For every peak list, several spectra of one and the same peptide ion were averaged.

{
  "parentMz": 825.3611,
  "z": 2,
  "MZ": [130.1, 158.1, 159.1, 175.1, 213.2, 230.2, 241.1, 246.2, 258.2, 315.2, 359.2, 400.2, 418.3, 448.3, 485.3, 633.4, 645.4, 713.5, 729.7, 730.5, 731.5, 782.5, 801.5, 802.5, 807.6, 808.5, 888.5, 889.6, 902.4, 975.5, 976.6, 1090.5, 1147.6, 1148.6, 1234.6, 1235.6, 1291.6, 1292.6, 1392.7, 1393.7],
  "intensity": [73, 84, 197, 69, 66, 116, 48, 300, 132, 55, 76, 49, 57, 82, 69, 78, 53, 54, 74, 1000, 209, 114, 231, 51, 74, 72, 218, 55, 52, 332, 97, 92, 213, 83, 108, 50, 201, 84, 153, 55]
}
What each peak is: y1 +R at 175.1; y2 +A at 246.2; y4 +SD at 448.3; y6 +GQ at 633.4; y7 +P at 730.5; y8 +A at 801.5; y9 +S at 888.5; y10 +S at 975.5; y11 +D at 1090.5; y12 +G at 1147.6; y13 +S at 1234.6; y14 +G at 1291.6; y15 +T at 1392.7; b2 +WA at 258.2; b3 +T at 359.2; y1-NH3 at 158.1; y7-NH3 at 713.5; b2-NH3 at 241.1; b5-H2O at 485.3; b10-H2O at 902.4; a2 at 230.2; y7 iso1 at 731.5; y8 iso1 at 802.5; y9 iso1 at 889.6; y10 iso1 at 976.6; y12 iso1 at 1148.6; y13 iso1 at 1235.6; y14 iso1 at 1292.6; y15 iso1 at 1393.7
Peptide: WATGSGDSSAPGQSDAR [99%]
Bonds covered: 13 of 16

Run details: Organism(s): Zea mays. How were the ions fragmented? By HCD. Expect fragment mass errors of up to 0.5 m/z.